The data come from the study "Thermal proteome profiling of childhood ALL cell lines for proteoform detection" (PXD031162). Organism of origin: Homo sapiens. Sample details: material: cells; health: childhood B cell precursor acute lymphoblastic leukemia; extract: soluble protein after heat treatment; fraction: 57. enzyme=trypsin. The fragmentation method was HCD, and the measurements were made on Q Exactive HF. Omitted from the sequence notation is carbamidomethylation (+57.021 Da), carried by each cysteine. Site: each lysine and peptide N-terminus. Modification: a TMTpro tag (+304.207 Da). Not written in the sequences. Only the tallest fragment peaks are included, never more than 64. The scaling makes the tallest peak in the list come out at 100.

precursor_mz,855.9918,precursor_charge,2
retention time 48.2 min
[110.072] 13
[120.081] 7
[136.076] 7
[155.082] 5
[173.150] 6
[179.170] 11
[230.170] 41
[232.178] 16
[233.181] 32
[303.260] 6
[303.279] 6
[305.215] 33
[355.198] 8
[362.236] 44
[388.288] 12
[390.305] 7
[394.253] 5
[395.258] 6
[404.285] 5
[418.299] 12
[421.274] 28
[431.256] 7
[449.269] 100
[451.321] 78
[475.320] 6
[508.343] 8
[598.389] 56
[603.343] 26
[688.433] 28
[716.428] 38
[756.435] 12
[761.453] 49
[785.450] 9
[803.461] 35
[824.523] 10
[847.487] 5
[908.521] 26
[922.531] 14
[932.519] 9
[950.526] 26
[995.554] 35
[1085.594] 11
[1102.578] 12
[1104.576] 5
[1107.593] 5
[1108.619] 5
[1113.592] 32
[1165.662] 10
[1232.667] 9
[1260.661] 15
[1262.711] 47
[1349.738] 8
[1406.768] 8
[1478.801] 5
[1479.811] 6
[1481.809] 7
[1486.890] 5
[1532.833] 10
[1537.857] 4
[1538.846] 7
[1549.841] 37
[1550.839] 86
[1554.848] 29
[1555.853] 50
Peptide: GSPGLSFYFK
Conf.: near certain, 99%
Mods: only the fixed ones
Monoisotopic mass: 1709.9638 Da
Protein: Beta-mannosidase (MANBA, O00462)
Location: 335-344
Species: Homo sapiens
Precursor neutral mass: 1709.969 Da
Residues whose order the peaks leave open: none
Peak identities: 451.321 y1, 598.389 y2, 761.453 y3, 908.521 y4, 995.554 y5, 1165.662 y7, 1262.711 y8, 1349.738 y9, 362.236 b1, 449.269 b2, 603.343 b4, 716.428 b5, 803.461 b6, 950.526 b7, 1113.592 b8, 1260.661 b9, 431.256 b2-18, 785.450 b6-18, 932.519 b7-18, 421.274 a2, 688.433 a5, 922.531 a7, 1085.594 a8, 1232.667 a9, 155.082 int(PG), 355.198 int(SPGL), 120.081 imm F, 136.076 imm Y, 305.215 cleaved tag